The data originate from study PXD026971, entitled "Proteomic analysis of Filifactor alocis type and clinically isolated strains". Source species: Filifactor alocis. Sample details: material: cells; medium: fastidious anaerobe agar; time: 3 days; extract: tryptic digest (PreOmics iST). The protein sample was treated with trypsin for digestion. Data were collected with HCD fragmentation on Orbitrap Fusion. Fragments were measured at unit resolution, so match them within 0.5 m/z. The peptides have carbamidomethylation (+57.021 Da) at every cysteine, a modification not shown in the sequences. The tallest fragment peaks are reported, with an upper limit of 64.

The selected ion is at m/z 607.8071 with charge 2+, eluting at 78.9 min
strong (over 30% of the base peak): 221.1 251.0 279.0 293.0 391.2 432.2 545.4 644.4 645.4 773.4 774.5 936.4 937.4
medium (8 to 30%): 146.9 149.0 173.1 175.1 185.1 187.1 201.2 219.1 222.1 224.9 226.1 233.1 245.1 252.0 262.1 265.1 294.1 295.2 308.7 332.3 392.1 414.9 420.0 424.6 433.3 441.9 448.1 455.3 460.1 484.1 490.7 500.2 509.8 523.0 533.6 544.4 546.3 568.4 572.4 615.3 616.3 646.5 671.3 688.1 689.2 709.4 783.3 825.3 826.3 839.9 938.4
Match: DYYEVLGISR [firm, 99%]
PTMs: none | Protein: Chaperone protein DnaJ (dnaJ, D6GR88) | Location: 5-14 | Taxon: Filifactor alocis | Measured neutral mass: 1213.600 Da | Order not shown by the fragments: D1-Y2, G7-I8
Peak annotations:
| m/z | ion |
|---|---|
| 175.1 | y1 |
| 262.1 | y2 |
| 432.2 | y4 |
| 545.4 | y5 |
| 644.4 | y6 |
| 773.4 | y7 |
| 936.4 | y8 |
| 279.0 | b2 |
| 783.3 | b6 |
| 251.0 | a2 |
| 433.3 | y4 isotope |
| 546.3 | y5 isotope |
| 645.4 | y6 isotope |
| 774.5 | y7 isotope |
| 937.4 | y8 isotope |